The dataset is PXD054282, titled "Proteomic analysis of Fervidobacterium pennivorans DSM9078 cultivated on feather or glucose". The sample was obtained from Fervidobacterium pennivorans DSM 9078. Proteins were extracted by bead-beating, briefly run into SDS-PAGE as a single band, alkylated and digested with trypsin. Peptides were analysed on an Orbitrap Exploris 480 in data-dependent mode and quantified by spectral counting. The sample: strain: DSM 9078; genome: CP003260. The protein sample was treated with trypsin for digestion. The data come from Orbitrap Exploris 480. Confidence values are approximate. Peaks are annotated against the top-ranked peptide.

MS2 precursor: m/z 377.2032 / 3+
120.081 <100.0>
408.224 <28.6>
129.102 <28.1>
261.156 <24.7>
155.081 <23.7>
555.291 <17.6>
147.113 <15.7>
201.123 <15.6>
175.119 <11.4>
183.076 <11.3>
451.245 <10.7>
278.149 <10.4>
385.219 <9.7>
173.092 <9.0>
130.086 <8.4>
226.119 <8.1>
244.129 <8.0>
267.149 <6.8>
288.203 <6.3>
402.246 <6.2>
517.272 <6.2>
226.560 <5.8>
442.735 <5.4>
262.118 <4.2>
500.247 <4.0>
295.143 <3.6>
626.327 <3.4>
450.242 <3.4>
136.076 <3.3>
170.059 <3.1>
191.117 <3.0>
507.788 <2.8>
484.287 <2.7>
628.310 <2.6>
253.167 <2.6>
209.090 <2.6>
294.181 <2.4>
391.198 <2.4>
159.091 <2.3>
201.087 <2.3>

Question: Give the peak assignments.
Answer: y1 at 175.119 | y2 at 288.203 | y3 at 402.246 | y4 at 517.272 | y7++ at 451.245 | y8++ at 507.788 | b3 at 385.219 | b4 at 484.287 | y4-NH3 at 500.247 | y5-H2O at 628.310 | y7-NH3++ at 442.735 | a2 at 201.123

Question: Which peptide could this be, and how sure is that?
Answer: DLRVEDNIR (99%)

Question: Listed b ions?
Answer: b3 and b4.

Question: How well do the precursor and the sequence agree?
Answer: The theoretical value, m/z 377.2035, yields a relative error of -0.9 ppm.